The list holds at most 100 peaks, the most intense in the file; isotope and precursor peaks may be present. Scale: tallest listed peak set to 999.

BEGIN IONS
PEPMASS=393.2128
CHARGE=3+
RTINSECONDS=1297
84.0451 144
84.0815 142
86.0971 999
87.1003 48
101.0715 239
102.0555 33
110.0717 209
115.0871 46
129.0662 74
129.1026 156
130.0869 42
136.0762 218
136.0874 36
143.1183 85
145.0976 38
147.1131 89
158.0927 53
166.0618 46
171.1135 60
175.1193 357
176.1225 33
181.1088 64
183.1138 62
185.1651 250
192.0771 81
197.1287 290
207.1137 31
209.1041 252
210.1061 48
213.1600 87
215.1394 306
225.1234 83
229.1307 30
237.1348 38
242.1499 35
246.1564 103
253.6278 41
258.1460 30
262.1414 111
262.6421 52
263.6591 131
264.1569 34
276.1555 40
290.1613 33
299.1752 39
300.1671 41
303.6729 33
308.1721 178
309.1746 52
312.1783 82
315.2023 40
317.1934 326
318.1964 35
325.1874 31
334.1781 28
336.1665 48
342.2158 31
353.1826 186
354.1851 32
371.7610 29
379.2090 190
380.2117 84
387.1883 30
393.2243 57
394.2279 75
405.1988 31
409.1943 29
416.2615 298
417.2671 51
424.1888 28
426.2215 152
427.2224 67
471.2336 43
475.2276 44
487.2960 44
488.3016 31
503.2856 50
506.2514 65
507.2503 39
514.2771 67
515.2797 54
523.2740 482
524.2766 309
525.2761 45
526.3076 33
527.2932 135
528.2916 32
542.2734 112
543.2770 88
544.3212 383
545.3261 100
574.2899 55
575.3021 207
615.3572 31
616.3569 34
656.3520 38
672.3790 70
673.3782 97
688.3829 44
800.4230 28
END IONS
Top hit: AHVAYLPNHR
Match confidence: very high
Mods: none
Elemental formula: C53H80N18O13
Monoisotopic mass: 1176.6152 Da
Mass error: +1.1 ppm
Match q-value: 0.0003
Precursor neutral mass: 1176.617 Da
Explained peaks:
immonium L/I 86.10
immonium L/I 13C 87.10
immonium H 110.07
immonium Y 136.08
y1-NH3 158.09
y1 175.12
y1 13C 176.12
a2 181.11
b2 209.10
b2 13C 210.11
y4-NH3++ 253.63
y4++ 262.14
y4++ 13C 262.64
b3-H2O 290.16
b3 308.17
b3 13C 309.17
y2 312.18
internal LPN 325.19
internal VAY 334.18
b4 379.21
b4 13C 380.21
y3-NH3 409.19
y3 426.22
y3 13C 427.22
internal HVAY 471.23
y4-NH3 506.25
y4-NH3 13C 507.25
a5 514.28
y4 523.27
y4 13C 524.28
y4 13C2 525.28
b5 542.27

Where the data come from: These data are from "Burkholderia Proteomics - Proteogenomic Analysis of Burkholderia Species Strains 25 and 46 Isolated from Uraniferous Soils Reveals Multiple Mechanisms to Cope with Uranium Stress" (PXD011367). Material from Burkholderia sp. H5.7(2011) was analysed. Recorded for this sample: strain: SRS-46; genome: SAMN08567954; material: cells; treatment: untreated (no uranium); dose: 0 µM uranium; time: 1 day; medium: 4 M medium with 0.04% yeast extract. Digested with trypsin. Measurements were performed with Q Exactive as the instrument.